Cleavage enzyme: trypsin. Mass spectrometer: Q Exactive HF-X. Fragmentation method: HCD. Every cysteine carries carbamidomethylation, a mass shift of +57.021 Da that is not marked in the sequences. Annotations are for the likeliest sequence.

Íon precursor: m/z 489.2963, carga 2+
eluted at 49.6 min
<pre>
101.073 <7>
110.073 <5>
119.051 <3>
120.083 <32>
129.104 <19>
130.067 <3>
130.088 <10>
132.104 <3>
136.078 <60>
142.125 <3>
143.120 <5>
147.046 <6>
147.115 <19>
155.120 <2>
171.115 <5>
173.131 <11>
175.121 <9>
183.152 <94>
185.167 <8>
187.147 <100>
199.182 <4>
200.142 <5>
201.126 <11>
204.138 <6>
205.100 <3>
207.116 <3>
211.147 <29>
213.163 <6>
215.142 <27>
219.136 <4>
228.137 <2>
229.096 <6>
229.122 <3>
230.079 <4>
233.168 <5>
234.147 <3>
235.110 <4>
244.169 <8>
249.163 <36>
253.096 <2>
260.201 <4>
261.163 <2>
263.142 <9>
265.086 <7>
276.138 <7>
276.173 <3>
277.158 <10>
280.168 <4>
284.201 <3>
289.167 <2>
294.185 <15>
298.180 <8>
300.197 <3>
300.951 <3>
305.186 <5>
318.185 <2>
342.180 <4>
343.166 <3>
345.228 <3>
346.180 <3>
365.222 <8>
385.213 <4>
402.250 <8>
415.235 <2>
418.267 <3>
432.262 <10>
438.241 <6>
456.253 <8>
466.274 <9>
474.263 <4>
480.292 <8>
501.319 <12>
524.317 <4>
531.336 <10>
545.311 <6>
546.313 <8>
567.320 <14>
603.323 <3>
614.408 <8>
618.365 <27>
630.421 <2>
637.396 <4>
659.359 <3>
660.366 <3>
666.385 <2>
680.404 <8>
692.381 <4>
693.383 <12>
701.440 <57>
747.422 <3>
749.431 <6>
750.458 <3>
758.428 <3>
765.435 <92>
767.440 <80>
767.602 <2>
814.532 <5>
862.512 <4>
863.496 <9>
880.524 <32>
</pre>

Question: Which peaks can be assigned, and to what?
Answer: 147.115 [y1 +K], 294.185 [y2 +F], 365.222 [y3 +A], 466.274 [y4 +T], 567.320 [y5 +T], 680.404 [y6 +L], 767.440 [y7 +S], 880.524 [y8 +L], 211.147 [b2 +PL], 298.180 [b3 +S], 129.104 [y1-H2O], 130.088 [y1-NH3], 276.173 [y2-H2O], 277.158 [y2-NH3], 749.431 [y7-H2O], 862.512 [y8-H2O], 863.496 [y8-NH3], 280.168 [b3-H2O], 666.385 [b7-H2O], 183.152 [a2], 480.292 [prec-H2O++], 120.083 [imm(F)]

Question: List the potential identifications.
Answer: {"PLSLTTAFK": "very high, 99%"}